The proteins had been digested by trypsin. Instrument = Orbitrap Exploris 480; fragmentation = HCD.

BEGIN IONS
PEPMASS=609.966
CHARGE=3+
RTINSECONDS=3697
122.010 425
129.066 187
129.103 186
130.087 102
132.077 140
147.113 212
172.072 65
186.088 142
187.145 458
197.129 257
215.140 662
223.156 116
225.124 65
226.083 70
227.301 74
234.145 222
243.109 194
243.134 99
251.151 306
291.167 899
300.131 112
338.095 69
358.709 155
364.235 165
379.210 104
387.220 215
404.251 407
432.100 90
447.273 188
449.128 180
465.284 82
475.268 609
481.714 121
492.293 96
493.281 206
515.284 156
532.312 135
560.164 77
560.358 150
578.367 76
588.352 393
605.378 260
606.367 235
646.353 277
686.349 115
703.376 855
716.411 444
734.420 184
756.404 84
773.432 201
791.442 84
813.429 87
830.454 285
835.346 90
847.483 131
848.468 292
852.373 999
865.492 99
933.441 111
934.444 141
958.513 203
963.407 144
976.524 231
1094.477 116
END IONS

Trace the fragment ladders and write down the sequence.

Given a precursor m/z of 609.966 and a charge of 3+, the neutral mass equals 1826.876 Da.

The y ladder begins at 19.018 (water plus a proton) and is read from the C-terminus:
y1 147.113: +128.095 = K
y2 234.145: +87.032 = S
y3 291.167: +57.022 = G
y4 404.251: +113.084 = L/I
y5 532.312: +128.061 = Q
y6 646.353: +114.041 = N
y7 703.376: +57.023 = G
y8 852.373: +148.997 = C(+45.99)
y(n) 1094.477: +242.104 = possibly N + Q (order not shown)
Mass difference, last y ion to MH+: 733.41 = a gap, not read here

Stepping through the b ions from the N-terminus, beginning from a proton (1.007):
b2 243.134: +242.127 = possibly E + L/I, or K + N (order not shown)
b4 493.281: +250.147 = possibly H + L/I (order not shown)
b5 606.367: +113.086 = L/I
b6 734.420: +128.053 = Q
b7 791.442: +57.022 = G
b8 848.468: +57.026 = G
b9 976.524: +128.056 = Q

Sequence with mass gaps: (242.127 Da)(250.147 Da)LQGGQC[Methylthio]GNQLGSK. L = Leu or Ile.

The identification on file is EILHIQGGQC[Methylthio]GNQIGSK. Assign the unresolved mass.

242.127 = EI (calculated 242.127)
250.147 = LH (calculated 250.143)
The peptide's calculated mass is 1826.877 Da.

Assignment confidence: 0.99
Ion assignments: 129.10 y1-H2O, 130.09 y1-NH3, 147.11 y1, 172.07 int(GN), 186.09 int(QG), 215.14 a2, 223.16 int(LH-CO), 225.12 b2-H2O, 234.15 y2, 243.11 int(NQ), 243.13 b2, 251.15 int(LH), 291.17 y3, 300.13 int(GNQ), 358.71 b6-H2O^2, 364.24 int(ILH), 379.21 int(HIQ), 404.25 y4, 449.13 int(QC[Methylthio]GN), 465.28 a4, 475.27 b4-H2O, 481.71 y9-H2O^2, 492.29 int(LHIQ), 493.28 b4, 515.28 y5-NH3, 532.31 y5, 578.37 a5, 588.35 b5-H2O, 606.37 b5, 646.35 y6, 686.35 y7-NH3, 703.38 y7, 716.41 b6-H2O, 734.42 b6, 773.43 b7-H2O, 791.44 b7, 830.45 b8-H2O, 835.35 y8-NH3, 848.47 b8, 852.37 y8, 958.51 b9-H2O, 963.41 y9-NH3, 976.52 b9, 1094.48 y11